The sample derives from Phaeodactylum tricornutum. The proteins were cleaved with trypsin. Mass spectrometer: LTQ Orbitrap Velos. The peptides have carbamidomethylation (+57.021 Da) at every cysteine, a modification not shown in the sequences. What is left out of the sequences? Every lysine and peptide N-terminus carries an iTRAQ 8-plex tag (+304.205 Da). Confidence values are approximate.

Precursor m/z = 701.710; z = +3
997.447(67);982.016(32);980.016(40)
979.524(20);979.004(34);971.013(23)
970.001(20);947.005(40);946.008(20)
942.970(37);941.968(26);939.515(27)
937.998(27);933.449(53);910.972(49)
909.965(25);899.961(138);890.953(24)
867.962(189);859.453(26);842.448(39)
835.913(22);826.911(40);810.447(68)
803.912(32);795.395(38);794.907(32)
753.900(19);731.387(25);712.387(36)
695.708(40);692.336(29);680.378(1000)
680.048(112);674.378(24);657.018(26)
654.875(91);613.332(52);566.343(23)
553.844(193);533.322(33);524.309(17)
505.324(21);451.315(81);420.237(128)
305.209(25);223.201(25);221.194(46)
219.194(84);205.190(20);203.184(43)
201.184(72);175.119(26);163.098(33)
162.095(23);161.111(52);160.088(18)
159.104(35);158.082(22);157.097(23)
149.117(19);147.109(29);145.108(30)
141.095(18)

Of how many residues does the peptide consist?
Residue count: 13.

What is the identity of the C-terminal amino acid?
K, lysine.

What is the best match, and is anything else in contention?
- DLM(+15.99)DSDLATRVDK [99%]

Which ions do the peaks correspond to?
| m/z | ion |
|---|---|
| 420.237 | b1+ |
| 451.315 | y1+ |
| 505.324 | a2+ |
| 533.322 | b2+ |
| 553.844 | y7++ |
| 566.343 | y2+ |
| 654.875 | y9++ |
| 680.378 | parent-CH4SO+++ |
| 695.708 | parent-H2O+++ |
| 712.387 | y10++ |
| 731.387 | b4-CH4SO+ |
| 795.395 | b4+ |
| 810.447 | y12-CH4SO++ |
| 826.911 | b12++ |
| 842.448 | y12++ |
| 933.449 | b6-CH4SO+ |
| 997.447 | b6+ |

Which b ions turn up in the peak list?
b1, b2, b4, b6 and b12.